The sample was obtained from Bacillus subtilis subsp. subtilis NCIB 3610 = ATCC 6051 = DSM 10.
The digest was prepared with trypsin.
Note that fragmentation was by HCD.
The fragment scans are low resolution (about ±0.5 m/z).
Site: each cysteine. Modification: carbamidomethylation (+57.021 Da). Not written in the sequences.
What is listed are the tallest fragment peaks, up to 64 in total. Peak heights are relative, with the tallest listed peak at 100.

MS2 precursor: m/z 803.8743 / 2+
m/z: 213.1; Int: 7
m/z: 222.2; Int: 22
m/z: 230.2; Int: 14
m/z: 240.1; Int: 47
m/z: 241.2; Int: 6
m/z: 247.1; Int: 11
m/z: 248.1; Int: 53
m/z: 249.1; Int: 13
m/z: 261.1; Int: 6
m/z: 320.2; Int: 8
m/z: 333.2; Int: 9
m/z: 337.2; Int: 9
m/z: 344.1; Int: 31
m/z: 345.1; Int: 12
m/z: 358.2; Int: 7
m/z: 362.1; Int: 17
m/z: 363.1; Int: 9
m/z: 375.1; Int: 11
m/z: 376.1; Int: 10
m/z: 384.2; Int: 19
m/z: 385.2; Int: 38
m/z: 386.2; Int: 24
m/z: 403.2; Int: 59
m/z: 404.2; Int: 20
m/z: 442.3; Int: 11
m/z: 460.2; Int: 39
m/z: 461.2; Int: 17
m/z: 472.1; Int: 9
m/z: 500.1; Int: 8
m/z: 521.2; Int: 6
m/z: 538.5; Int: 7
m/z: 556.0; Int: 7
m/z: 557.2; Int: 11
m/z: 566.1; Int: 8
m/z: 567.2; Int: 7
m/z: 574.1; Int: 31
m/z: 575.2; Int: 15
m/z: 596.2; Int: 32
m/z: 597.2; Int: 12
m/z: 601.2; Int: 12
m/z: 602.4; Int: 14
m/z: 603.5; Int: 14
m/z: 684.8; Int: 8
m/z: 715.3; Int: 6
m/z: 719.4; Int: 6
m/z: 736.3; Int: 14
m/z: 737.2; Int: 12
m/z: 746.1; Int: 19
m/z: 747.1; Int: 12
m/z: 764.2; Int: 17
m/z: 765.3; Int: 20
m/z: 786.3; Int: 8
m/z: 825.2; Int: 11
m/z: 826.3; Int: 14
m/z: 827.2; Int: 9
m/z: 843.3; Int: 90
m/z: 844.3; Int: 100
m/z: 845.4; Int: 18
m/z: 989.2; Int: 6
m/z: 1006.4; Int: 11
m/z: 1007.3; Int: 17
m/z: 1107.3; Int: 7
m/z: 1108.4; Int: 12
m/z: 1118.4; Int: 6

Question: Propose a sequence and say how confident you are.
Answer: (-17.03)-QKYPTYPGDNPDTK
P(correct): 0.99

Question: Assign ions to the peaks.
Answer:
| m/z | ion |
|---|---|
| 240.1 | b2+ |
| 248.1 | y2+ |
| 375.1 | a3+ |
| 385.2 | b3-H2O+ |
| 403.2 | b3+ |
| 404.2 | b3+ iso1 |
| 460.2 | y4+ |
| 461.2 | y4+ iso1 |
| 472.1 | a4+ |
| 500.1 | b4+ |
| 556.0 | y5-H2O+ |
| 557.2 | y5-NH3+ |
| 574.1 | y5+ |
| 575.2 | y5+ iso1 |
| 601.2 | b5+ |
| 736.3 | a6+ |
| 746.1 | y7+ or b6-H2O+ |
| 764.2 | b6+ |
| 825.2 | y8-H2O+ |
| 826.3 | y8-NH3+ |
| 827.2 | y8-NH3+ iso1 |
| 843.3 | y8+ |
| 844.3 | b7-NH3+ |
| 845.4 | b7-NH3+ iso1 |
| 989.2 | y9-NH3+ |
| 1006.4 | y9+ |
| 1107.3 | y10+ |

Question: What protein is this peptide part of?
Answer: Uncharacterized protein (zpbU, S5DQ55), residues 73 to 86.

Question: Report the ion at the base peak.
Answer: The annotation at m/z 844.3 is b7-NH3+, which stands for the first 7 residues (QKYPTYP), charge 1+ after loss of ammonia.